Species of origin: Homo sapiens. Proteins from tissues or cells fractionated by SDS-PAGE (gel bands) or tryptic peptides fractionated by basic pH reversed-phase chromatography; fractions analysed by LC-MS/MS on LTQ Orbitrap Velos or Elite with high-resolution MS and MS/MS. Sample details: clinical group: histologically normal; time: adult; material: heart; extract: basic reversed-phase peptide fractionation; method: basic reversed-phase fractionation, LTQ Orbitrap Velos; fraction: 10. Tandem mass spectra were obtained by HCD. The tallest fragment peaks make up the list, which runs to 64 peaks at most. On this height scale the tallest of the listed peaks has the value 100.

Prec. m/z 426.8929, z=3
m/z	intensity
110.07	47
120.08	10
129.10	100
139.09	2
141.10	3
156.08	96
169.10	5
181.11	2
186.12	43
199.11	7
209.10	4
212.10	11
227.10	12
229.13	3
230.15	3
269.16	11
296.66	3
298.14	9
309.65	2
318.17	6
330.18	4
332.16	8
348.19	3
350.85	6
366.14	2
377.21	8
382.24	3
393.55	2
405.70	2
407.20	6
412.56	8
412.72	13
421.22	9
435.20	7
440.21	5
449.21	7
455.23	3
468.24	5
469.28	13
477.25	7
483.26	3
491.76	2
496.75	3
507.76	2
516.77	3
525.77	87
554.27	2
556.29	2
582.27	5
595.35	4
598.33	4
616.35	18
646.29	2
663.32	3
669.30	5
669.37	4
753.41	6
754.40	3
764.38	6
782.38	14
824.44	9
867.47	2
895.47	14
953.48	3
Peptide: (carb)-GKPEAHFSLIH
Conf.: 99%
Modifications: carbamylation on the N-terminus
Formula: C58H87N17O16
Calculated mass: 1277.6517 Da
Intensity explained: 66%
Bond coverage: 10 of 10
Observed mass: 1277.657 Da
Fragment assignments: imm H = 110.07, imm F = 120.08, y1 = 156.08, internal-AH-CO = 181.11, internal-PE-CO = 199.11, internal-AH = 209.10, b2-NH3 = 212.10, internal-PE = 227.10, b2 = 229.13, y2 = 269.16, internal-PEA = 298.14, internal-FSL-H2O = 330.18, b6^2 = 332.16, internal-FSL = 348.19, y9^3 = 350.85, y6^2 = 377.21, y3 = 382.24, y10^3 = 393.55, b7^2 = 405.70, y7^2 = 412.72, precursor-NH3^3 = 421.22, internal-PEAH = 435.20, b8-H2O^2 = 440.21, b8^2 = 449.21, b4 = 455.23, y8-H2O^2 = 468.24, y4 = 469.28, y8^2 = 477.25, b9-H2O^2 = 496.75, y9-H2O^2 = 516.77, y9^2 = 525.77, internal-PEAHF = 582.27, y5-H2O = 598.33, y5 = 616.35, b6-NH3 = 646.29, b6 = 663.32, internal-PEAHFS = 669.30, y6 = 753.41, y7 = 824.44, y8 = 953.48